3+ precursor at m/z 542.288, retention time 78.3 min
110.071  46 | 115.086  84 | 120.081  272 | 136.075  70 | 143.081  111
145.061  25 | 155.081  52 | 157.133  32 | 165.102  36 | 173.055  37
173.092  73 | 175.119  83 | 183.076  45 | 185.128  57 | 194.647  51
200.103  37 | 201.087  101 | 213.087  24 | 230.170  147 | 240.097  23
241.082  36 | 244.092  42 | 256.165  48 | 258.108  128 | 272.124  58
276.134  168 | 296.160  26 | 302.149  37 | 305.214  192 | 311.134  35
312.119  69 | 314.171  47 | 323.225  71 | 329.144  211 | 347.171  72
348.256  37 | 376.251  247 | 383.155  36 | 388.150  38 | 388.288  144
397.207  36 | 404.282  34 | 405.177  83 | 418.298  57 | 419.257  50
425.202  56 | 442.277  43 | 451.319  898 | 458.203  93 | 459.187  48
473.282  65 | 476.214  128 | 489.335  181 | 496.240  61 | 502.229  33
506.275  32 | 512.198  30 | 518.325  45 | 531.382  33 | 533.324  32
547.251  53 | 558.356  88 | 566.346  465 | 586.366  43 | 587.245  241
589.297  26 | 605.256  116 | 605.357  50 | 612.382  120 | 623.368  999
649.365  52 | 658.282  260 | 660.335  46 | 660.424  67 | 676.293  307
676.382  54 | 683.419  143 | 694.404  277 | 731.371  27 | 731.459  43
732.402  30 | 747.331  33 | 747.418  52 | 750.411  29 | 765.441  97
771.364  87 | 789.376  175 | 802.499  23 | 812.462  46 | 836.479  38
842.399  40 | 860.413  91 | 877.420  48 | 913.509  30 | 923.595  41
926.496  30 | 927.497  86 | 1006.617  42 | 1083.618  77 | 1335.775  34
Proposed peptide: EAFQEALAAAGDK(+304.21) (confidence 65%) / EAQFEALAAAGDK(+304.21) (confidence 30%)
Fragment annotation for the leading candidate:
451.32	y1
566.35	y2
623.37	y3
694.40	y4
765.44	y5
836.48	y6
201.09	b2
476.21	b4
605.26	b5
676.29	b6
789.38	b7
860.41	b8
605.36	y3-H2O
183.08	b2-H2O
458.20	b4-H2O
459.19	b4-NH3
587.25	b5-H2O
658.28	b6-H2O
771.36	b7-H2O
842.40	b8-H2O
173.09	a2
115.09	internal-AA-CO
143.08	internal-AA
145.06	internal-GD-CO
157.13	internal-AL-CO
173.06	internal-GD
185.13	internal-AL
200.10	internal-AAG
240.10	internal-QE-H2O
244.09	internal-AGD
256.17	internal-ALA
258.11	internal-QE
276.13	internal-FQ
296.16	internal-EAL-H2O
311.13	internal-QEA-H2O
314.17	internal-EAL
329.14	internal-QEA
347.17	internal-AFQ
405.18	internal-FQE
120.08	imm F
305.21	intact tag

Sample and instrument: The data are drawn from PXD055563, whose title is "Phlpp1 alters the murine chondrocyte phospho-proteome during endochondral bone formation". Organism(s): Mus musculus. Digestion of the proteins employed trypsin. Mass spectrometer: Orbitrap Fusion Lumos.